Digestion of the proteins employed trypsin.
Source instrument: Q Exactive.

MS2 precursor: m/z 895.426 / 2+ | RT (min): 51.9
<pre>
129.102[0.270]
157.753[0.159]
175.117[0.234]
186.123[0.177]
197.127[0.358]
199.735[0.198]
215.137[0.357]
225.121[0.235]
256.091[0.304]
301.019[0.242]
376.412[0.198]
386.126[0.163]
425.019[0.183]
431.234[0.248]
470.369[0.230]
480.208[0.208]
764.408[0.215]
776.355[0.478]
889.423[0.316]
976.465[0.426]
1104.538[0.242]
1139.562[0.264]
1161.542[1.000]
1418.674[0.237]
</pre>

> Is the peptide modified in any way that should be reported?
No, none.

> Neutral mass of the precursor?
1788.837 Da, the result of (m/z minus 1.00728) times 2.

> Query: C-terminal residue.
R = arginine.

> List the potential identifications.
* EIEGSLGQSLTEDQQR (0.99)

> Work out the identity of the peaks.
y10 1161.542
y6 776.355
y8 976.465
a2 215.137
y7 889.423
y3 431.234
y9 1104.538
y13 1418.674
b2-H2O 225.121
y1 175.117

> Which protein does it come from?
DnaK suppressor protein (Modular protein) (dksA, A0A0K2G9N8), residues 77 to 92.

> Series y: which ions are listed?
y1, y3, y6, y7, y8, y9, y10 and y13.